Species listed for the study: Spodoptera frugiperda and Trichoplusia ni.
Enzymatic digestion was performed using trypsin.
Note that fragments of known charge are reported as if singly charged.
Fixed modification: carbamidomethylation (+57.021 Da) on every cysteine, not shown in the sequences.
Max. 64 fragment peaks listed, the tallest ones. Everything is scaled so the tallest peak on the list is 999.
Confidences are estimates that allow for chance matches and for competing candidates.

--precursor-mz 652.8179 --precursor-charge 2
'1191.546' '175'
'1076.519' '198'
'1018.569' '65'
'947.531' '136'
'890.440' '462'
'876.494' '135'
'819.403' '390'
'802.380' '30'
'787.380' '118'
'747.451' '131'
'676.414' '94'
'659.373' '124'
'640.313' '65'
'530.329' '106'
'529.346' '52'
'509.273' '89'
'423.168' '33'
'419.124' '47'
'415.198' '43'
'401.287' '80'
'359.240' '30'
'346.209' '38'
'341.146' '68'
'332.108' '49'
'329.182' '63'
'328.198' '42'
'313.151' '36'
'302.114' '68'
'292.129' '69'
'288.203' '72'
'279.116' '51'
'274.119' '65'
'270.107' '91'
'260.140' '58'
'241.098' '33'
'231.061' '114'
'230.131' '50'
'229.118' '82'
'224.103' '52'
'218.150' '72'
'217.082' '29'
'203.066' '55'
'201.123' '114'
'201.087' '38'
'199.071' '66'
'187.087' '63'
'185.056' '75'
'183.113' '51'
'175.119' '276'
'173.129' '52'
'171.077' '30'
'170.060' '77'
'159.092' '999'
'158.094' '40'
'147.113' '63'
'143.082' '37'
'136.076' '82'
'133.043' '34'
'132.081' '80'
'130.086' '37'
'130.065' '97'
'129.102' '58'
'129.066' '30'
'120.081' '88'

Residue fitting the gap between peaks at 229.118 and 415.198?
The interval measures 186.080 and matches tryptophan (W), residue mass 186.079.

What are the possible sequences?
IDWACEELLR (confident, 99%)

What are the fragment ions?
[(133.043, "imm C(cam)"), (158.094, "y1-NH3"), (159.092, "imm W"), (175.119, "y1"), (201.123, "a2"), (229.118, "b2"), (274.119, "int DW-CO"), (288.203, "y2"), (302.114, "int DW"), (401.287, "y3"), (415.198, "b3"), (419.124, "int CEE"), (530.329, "y4"), (659.373, "y5"), (802.380, "y6-NH3"), (819.403, "y6"), (890.440, "y7"), (1076.519, "y8"), (1191.546, "y9")]

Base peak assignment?
At m/z 159.092: imm W, corresponding to the immonium ion of tryptophan.